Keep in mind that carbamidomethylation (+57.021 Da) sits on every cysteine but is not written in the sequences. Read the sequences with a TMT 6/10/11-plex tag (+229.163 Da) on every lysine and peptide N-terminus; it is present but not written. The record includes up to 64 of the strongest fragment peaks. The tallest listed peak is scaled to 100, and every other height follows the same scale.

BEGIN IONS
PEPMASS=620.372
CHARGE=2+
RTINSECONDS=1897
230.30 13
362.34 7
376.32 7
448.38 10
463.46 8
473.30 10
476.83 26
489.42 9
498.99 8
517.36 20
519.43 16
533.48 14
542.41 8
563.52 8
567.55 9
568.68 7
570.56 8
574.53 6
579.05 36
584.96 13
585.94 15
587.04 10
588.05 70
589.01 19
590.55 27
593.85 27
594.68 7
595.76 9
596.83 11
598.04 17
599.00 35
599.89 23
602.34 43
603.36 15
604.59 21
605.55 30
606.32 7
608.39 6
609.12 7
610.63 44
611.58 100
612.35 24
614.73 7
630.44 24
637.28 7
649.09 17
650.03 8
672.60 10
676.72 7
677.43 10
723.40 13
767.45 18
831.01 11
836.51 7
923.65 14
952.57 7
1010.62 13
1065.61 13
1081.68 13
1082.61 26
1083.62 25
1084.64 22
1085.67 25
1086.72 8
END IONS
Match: SSLIHQGIR (prob. 99%)
Modifications: only the fixed ones
Elemental formula: C51[13C]4H95N16[15N]O15
Calculated monoisotopic mass: 1238.7298 Da
Backbone bonds with an ion: 7 of 8
Protein match: Cell division cycle protein 20 homolog (CDC20, Q12834)
Position in protein: 491-499
Measured neutral mass: 1238.729 Da
Peak assignments: 362.34 -> y6^2, 376.32 -> a2, 473.30 -> y4, 489.42 -> a3, 517.36 -> b3, 611.58 -> parent-18^2, 630.44 -> b4, 723.40 -> y6, 767.45 -> b5, 836.51 -> y7, 923.65 -> y8, 952.57 -> b7, 1065.61 -> b8

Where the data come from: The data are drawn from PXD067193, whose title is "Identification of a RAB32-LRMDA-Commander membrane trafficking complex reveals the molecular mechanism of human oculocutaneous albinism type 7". Species of origin: Homo sapiens. Experimental condition: material: GFP-trap pulldown from cultured cells; treatment: GFP-trap pull-down; method: TMT 10plex, high-pH fractionated, SPS-MS3, Proteome Discoverer result file. The digesting enzyme was trypsin. Fragmentation by CID. Fragment m/z values are accurate only to about 0.5.